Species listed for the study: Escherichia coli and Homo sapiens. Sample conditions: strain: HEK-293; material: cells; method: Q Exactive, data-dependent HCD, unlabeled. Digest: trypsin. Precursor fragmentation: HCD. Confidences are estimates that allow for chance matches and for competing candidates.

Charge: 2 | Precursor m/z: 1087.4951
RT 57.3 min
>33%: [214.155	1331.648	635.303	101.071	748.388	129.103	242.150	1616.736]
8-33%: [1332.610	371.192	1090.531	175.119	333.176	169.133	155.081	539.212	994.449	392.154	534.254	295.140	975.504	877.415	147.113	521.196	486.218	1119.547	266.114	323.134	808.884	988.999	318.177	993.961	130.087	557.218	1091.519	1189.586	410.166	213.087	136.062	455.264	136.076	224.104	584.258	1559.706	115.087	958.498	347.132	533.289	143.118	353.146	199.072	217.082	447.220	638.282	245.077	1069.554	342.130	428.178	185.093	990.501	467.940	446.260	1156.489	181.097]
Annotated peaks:
101.071	a1
129.103	y1-H2O
130.087	y1-NH3
147.113	y1
185.093	int. PD-CO
199.072	int. SE-H2O
213.087	int. PD
214.155	a2
217.082	int. SE
242.150	b2
245.077	int. ED
318.177	y3
342.130	int. PDE
371.192	b3
447.220	y4
486.218	b4
534.254	y5
584.258	int. PDEIE
635.303	y6
748.388	y7
877.415	y8
990.501	y9
1119.547	y10
1331.648	y12
1559.706	y15
First choice: [Carbamidomethyl]-AIEDEGGNPDEIEITSEGNK [0.70] / other [0.30]